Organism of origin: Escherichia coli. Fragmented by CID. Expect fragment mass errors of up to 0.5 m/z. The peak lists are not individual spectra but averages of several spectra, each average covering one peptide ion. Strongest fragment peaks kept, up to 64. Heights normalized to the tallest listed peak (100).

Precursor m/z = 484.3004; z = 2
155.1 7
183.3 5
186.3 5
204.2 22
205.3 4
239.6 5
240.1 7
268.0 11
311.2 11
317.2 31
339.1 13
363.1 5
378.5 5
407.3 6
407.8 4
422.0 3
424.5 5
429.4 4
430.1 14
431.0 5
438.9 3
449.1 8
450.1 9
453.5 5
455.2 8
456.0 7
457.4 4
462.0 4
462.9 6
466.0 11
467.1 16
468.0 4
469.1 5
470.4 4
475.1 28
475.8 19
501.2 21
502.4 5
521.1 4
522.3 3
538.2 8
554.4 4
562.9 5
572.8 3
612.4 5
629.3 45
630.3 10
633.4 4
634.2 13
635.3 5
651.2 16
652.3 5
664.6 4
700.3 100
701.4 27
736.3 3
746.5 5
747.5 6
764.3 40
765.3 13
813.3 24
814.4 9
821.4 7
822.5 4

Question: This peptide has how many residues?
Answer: 10 residues.

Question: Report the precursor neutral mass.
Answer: Neutral mass = 2 × (m/z − 1.00728) = 966.586 Da.

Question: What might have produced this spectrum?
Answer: GPIAQALIGK - high

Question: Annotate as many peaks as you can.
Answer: y7 (700.3), y6 (629.3), b8 (764.3), y3 (317.2), precursor-H2O 2+ (475.1), y7 isotope (701.4), y8 (813.3), y2 (204.2), y5 (501.2), b5 (467.1), b7 (651.2), y4 (430.1), b7-NH3 (634.2), b4 (339.1), b8 isotope (765.3), b3 (268.0), y6 isotope (630.3), y8 isotope (814.4), b5-NH3 (450.1), b6 (538.2), b5-H2O (449.1), b9 (821.4), b2 (155.1), a3 (240.1), b7 isotope (652.3), b7-NH3 isotope (635.3), y5 isotope (502.4), y4 isotope (431.0), b9 isotope (822.5), b5 isotope (468.0), b6-NH3 (521.1), a8 (736.3)

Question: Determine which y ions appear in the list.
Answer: y2, y3, y4, y5, y6, y7 and y8.

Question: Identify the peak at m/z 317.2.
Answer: m/z 317.2 is labelled y3, which refers to the last 3 residues (IGK), charge 1+.

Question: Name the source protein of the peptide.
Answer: Enolase (eno, P0A6P9), residues 73 to 82.